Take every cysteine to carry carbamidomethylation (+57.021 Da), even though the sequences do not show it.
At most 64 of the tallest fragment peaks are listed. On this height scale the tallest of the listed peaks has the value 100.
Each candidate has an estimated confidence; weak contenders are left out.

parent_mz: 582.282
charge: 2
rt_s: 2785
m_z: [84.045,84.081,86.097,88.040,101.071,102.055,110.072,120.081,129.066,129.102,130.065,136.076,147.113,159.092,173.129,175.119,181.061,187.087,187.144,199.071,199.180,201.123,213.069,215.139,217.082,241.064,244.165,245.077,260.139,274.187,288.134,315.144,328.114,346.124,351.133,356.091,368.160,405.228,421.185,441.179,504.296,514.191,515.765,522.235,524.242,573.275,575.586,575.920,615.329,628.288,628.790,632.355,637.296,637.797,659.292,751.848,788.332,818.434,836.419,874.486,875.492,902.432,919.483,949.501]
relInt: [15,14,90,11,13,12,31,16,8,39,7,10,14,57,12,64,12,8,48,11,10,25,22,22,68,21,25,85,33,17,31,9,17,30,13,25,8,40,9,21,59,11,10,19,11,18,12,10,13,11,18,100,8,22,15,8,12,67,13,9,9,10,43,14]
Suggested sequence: DETWQVMVR
Assignment confidence: high, 99%
Molecular formula: C50H78N14O16S
Matched intensity: 53%
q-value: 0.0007
Protein: NADP-dependent oxidoreductase domain-containing protein (PSYICH_LOCUS8373, A0A9P0GEQ4)
Location: 166-174
Measured neutral mass: 1162.549 Da
Residues whose order the peaks leave open: D1-E2
Fragment annotation:
175.119 y1
274.187 y2
405.228 y3
504.296 y4
632.355 y5
818.434 y6
919.483 y7
245.077 b2
346.124 b3
615.329 y5-NH3
515.765 y8-H2O++
328.114 b3-H2O
514.191 b4-H2O
88.040 a1
217.082 a2
573.275 precursor-H2O++
260.139 int TW-CO
288.134 int TW
315.144 int WQ
84.045 imm(E-H2O)
101.071 imm(Q)
102.055 imm(E)
159.092 imm(W)

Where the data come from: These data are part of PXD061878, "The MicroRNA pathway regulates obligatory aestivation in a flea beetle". The sample was taken from Psylliodes chrysocephalus. The study asks whether the microRNA pathway regulates obligatory summer dormancy (aestivation) in the cabbage stem flea beetle. Female adults fed dsRNA against Dicer-1 and Drosha, or control dsRNA against GFP, were sampled before aestivation (5 days) and during aestivation (15 days), with controls also at 30 days. Whole-body proteomes were compared by label-free quantification. Experimental condition: material: whole body, adult females (pool of 4). Protease used: trypsin. Fragmentation by HCD; spectra measured on Q Exactive.